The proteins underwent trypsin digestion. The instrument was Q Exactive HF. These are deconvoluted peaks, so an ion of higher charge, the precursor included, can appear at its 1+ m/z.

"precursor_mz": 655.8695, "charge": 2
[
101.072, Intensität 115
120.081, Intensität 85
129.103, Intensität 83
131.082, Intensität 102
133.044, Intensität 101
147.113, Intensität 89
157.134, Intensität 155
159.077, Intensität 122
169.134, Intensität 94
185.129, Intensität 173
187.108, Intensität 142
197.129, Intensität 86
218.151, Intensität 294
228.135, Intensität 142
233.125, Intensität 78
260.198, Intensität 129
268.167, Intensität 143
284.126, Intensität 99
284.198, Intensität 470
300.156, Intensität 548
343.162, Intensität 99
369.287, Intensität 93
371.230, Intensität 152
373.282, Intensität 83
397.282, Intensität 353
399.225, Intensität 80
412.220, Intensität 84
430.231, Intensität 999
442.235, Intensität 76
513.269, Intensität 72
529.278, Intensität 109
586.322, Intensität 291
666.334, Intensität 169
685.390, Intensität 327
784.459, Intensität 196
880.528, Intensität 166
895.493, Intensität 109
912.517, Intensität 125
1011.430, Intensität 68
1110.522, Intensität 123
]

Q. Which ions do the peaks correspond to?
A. 147.113 y1 +K | 218.151 y2 +A | 430.231 y4 +PD | 586.322 y6 +GV | 685.390 y7 +V | 784.459 y8 +V | 912.517 y9 +Q | 185.129 b2 +IA | 300.156 b3 +D | 399.225 b4 +V | 129.103 y1-H2O | 412.220 y4-H2O | 895.493 y9-NH3 | 157.134 a2 | 371.230 a4 | 169.134 VP-CO internal | 197.129 VP internal | 228.135 VQ internal | 284.126 PDA internal | 343.162 DVQ internal | 101.072 imm(Q)

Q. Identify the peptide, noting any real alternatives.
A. {"IADVQVVGVPDAK": "99%"}

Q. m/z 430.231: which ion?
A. It is y4 at m/z 430.231: the last 4 residues (PDAK), charge 1+.

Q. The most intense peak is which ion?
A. The peak at m/z 430.231 belongs to y4, i.e. the last 4 residues (PDAK), charge 1+.